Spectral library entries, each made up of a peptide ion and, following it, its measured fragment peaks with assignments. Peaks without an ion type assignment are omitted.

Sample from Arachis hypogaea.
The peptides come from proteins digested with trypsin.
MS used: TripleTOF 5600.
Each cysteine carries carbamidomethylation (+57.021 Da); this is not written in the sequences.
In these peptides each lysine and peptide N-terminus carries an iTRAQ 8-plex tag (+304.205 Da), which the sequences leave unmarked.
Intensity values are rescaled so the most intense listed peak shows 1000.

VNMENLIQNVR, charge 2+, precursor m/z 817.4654
158.090,194 (y(1)-NH3)
257.157,113 (y(2)-NH3)
274.187,113 (y(2))
371.205,130 (y(3)-NH3)
375.132,179 (internal NME)
376.284,296 (a(1))
388.224,158 (y(3))
404.278,1000 (b(1))
516.284,215 (y(4))
518.316,412 (b(2))
629.373,226 (y(5))
649.364,127 (b(3))
778.405,140 (b(4))
808.944,222 (precursor-NH3++)
856.489,170 (y(7))
892.467,281 (b(5))
967.535,119 (y(8)-H2O)
985.545,401 (y(8))
1005.531,225 (b(6))
1213.619,215 (y(10)-NH3)
Estimated probability: 0.99

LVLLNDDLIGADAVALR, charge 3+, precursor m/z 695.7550
175.117,289 (y(1))
229.118,67 (internal DL)
230.076,89 (internal ND)
244.093,73 (internal GAD)
315.129,92 (internal GADA)
342.217,58 (y(3)-NH3)
359.245,81 (y(3))
390.300,56 (a(1))
418.299,416 (b(1))
458.311,73 (y(4))
517.369,435 (b(2))
529.348,375 (y(5))
630.448,362 (b(3))
644.373,128 (y(6))
715.413,144 (y(7))
743.527,113 (b(4))
772.439,1000 (y(8))
885.532,318 (y(9))
1087.622,176 (b(7))
1200.725,124 (b(8))
Estimated probability: 0.99